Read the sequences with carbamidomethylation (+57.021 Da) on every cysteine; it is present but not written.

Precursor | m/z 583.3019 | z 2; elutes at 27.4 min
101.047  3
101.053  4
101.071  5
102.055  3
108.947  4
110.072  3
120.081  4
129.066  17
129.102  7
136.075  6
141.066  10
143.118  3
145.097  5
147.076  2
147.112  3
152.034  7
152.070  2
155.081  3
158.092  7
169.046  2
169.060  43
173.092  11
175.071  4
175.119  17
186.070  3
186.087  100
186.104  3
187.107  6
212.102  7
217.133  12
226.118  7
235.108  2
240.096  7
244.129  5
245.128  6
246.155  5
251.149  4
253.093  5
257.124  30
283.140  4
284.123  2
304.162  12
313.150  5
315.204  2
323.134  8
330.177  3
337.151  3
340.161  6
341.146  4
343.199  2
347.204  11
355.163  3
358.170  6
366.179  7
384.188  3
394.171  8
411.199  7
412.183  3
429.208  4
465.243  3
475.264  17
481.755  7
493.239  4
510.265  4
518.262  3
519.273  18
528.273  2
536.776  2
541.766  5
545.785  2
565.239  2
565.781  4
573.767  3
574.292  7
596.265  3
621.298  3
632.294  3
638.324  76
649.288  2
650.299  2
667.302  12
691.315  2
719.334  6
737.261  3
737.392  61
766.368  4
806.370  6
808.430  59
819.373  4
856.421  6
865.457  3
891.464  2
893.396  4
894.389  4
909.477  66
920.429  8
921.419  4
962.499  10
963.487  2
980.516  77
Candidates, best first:
1. GQATAVYQTAR	very strong
PTMs: none; Calculated mass: 1164.5887 Da; Precursor mass error: +0.4 ppm; Share of listed intensity explained: 70%; Cleavages seen: 9 of 10; From protein: Inosine-5'-monophosphate dehydrogenase (AXG93_4201s1090, A0A176WAX8); Residues: 337-347; Neutral mass: 1164.589 Da; Residues whose order the peaks leave open: G1-Q2
Annotation:
186.087  b2
980.516  y9
638.324  y5
909.477  y8
737.392  y6
808.430  y7
169.060  b2-NH3
257.124  b3
475.264  y4
175.119  y1
173.092  internal AT
347.204  y3
962.499  y9-H2O
226.118  internal ATA-H2O
411.199  b5-H2O
481.755  y9-H2O++
574.292  precursor-H2O++
158.092  a2
240.096  b3-NH3
358.170  b4
136.075  imm. Y
340.161  b4-H2O
244.129  internal ATA
101.071  imm. Q
145.097  internal AT-CO
246.155  y2
510.265  b6-H2O
429.208  b5
341.146  b4-NH3
330.177  y3-NH3
621.298  y5-NH3
155.081  internal AT-H2O
412.183  b5-NH3
963.487  y9-NH3
343.199  internal ATAV
528.273  b6
891.464  y8-H2O
545.785  y10-H2O++

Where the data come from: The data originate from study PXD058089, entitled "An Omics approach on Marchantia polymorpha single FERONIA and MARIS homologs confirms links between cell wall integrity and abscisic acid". The material is from Marchantia polymorpha. Proteins were cut into peptides with trypsin. Measured on Q Exactive Plus (HCD).